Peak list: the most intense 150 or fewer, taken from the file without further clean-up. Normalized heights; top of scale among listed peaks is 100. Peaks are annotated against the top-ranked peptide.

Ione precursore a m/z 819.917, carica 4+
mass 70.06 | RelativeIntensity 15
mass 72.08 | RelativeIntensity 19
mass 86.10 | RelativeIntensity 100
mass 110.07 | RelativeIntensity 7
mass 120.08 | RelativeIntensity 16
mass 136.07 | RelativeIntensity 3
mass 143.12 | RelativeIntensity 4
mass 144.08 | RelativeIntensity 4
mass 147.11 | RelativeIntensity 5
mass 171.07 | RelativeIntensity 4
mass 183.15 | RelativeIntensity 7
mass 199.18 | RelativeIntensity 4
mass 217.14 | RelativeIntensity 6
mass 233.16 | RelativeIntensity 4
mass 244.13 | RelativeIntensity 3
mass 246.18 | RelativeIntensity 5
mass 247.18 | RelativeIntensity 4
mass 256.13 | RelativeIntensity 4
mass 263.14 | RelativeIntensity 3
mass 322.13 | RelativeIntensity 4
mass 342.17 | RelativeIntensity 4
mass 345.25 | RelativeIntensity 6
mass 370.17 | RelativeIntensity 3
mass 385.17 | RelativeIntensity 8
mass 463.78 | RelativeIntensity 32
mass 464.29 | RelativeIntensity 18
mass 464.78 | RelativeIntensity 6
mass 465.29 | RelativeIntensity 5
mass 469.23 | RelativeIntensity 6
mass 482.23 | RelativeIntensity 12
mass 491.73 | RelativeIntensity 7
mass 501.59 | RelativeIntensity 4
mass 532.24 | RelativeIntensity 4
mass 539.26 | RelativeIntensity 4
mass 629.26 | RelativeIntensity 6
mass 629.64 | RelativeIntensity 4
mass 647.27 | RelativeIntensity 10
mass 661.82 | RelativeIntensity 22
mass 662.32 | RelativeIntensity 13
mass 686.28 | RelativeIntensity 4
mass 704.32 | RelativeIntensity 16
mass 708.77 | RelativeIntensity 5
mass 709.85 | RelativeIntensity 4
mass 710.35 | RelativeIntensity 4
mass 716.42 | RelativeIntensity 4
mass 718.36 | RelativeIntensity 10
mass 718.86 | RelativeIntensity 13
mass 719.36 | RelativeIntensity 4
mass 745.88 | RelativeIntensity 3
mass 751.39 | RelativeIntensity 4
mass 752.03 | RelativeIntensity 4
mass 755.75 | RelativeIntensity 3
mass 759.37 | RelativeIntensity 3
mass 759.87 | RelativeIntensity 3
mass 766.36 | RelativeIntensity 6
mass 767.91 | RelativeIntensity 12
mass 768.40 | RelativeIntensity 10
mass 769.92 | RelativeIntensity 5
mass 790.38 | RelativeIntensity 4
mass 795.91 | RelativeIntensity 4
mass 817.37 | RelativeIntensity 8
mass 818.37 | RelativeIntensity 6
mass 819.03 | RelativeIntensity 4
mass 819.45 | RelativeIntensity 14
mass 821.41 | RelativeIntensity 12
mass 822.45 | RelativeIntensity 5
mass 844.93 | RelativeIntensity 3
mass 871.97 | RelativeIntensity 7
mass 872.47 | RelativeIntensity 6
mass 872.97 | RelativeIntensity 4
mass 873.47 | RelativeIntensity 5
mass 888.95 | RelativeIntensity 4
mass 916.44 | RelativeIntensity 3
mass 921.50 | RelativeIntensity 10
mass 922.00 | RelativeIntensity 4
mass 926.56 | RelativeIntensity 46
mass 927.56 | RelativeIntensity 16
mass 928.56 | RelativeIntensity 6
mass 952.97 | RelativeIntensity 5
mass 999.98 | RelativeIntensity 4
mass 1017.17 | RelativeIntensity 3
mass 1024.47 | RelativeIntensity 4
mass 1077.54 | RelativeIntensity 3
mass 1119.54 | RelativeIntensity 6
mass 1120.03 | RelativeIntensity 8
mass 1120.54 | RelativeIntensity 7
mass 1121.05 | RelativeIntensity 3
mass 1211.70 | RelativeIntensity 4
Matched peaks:
* 147.11 = y1 +K
* 246.18 = y2 +V
* 345.25 = y3 +V
* 716.42 = y6 +EEI
* 926.56 = y8 +PL
* 463.78 = y8++
* 1211.70 = y11 +DGL
* 871.97 = y16++
* 921.50 = y17++ +V
* 766.36 = b6
* 256.13 = b6+++
* 661.82 = b11++
* 718.36 = b12++ +L
* 844.93 = b15++ +VPG
* 1119.54 = b20++
* 385.17 = b3-H2O
* 482.23 = b8-H2O++
* 539.26 = b9-NH3++
* 709.85 = b12-NH3++
* 759.37 = b13-NH3++
* 469.23 = PLEE internal
* 532.24 = PGTEF internal
* 647.27 = PGTEFD internal
* 70.06 = imm P
* 72.08 = imm V
* 86.10 = imm L/I
* 110.07 = imm H
* 120.08 = imm F
* 136.07 = imm Y
* 464.29 = y8++ isotope
* 464.78 = y8++ 2nd isotope
* 662.32 = b11++ isotope
* 710.35 = b12-NH3++ isotope
* 718.86 = b12++ isotope
* 759.87 = b13-NH3++ isotope
* 872.47 = y16++ isotope
* 872.97 = y16++ 2nd isotope
* 873.47 = y16++ 3rd isotope
* 922.00 = y17++ isotope
* 927.56 = y8 isotope
* 928.56 = y8 2nd isotope
* 1120.03 = b20++ isotope
* 1120.54 = b20++ 2nd isotope
* 1121.05 = b20++ 3rd isotope
Peptide: HHQTYVTNLNNLVPGTEFDGLPLEEIVVK [90%]
Modified residues: none; Calculated mass: 3275.6826 Da; Share of listed intensity explained: 68%; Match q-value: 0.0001; Protein: Superoxide dismutase (sodB, G4STI9); Location: 31-59

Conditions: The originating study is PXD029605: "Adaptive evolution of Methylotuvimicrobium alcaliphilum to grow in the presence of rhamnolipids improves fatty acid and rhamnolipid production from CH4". In terms of species, the sample is from Methylotuvimicrobium alcaliphilum 20Z. Recorded for this sample: material: cells; medium: Pi medium with methane. Proteins were cut into peptides with trypsin. Instrument = 6550 iFunnel Q-TOF LC/MS.